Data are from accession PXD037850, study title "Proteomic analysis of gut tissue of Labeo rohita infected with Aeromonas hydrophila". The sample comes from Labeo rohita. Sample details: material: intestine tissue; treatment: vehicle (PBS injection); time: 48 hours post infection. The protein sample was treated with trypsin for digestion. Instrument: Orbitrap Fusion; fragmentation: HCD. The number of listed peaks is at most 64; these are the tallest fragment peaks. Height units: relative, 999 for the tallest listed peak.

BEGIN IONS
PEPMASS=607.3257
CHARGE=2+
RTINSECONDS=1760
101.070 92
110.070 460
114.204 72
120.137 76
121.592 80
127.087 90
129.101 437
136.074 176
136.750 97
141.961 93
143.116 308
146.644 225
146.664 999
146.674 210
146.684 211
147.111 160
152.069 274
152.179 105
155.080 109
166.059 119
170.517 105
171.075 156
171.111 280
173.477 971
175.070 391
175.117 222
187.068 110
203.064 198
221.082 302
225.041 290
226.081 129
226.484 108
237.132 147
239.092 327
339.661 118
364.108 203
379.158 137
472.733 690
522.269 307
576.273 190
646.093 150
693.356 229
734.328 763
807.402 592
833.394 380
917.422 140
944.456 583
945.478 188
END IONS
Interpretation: AVVHNYINQR
Probability: 98%
Calculated mass: 1212.6364 Da | Mass error: +0.4 ppm | From protein: Complement C3-like protein (ROHU_021248, A0A498MZG2) | Protein positions: 689-698 | Protein's organism: Labeo rohita | Neutral mass: 1212.637 Da | Residues the ladder does not order: A1-V2, Y6-Q9
Fragment ions: Q immonium 101.070, H immonium 110.070, Y immonium 136.074, a2 143.116, b2 171.111, y1 175.117, y7^2+ 472.733, y8^2+ 522.269, y5 693.356, y6 807.402, y7 944.456